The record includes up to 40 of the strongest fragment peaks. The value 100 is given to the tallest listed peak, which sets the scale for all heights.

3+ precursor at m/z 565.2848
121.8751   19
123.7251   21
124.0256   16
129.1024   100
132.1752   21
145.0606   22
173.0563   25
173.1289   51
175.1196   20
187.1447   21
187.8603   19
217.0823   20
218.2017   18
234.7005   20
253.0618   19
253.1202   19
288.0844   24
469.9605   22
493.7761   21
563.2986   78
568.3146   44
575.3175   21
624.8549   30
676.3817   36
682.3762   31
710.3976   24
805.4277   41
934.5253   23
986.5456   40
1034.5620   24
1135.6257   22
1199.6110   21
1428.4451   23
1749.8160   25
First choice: DGDGTITTKELGTVMR - 99%
PTMs: none; Formula: C69H120N20O27S; Monoisotopic mass: 1692.8352 Da; Bonds covered: 9 of 15; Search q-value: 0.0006; Protein's organism: Trichoplusia ni; Peptide ends: one end was not made by the enzyme; Order not fixed by the main ion series: D1-G2, G4-T5, T8-K9, G12-M15
Ions assigned:
145.0606 → a2
173.0563 → b2
175.1196 → y1
288.0844 → b3
563.2986 → y5
568.3146 → y10++
624.8549 → y11++
676.3817 → y6
805.4277 → y7
1034.5620 → y9
1135.6257 → y10

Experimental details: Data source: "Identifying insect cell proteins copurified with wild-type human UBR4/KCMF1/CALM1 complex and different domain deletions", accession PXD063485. The specimen is from Trichoplusia ni. The sample: strain: High Five cells; material: purified recombinant human UBR4/KCMF1/CALM1 complex with copurified insect proteins; extract: HisTrap affinity and size-exclusion purification. Protease used: Asp-N. Mass spectrometer: Orbitrap Exploris 480. Fragmentation method: HCD.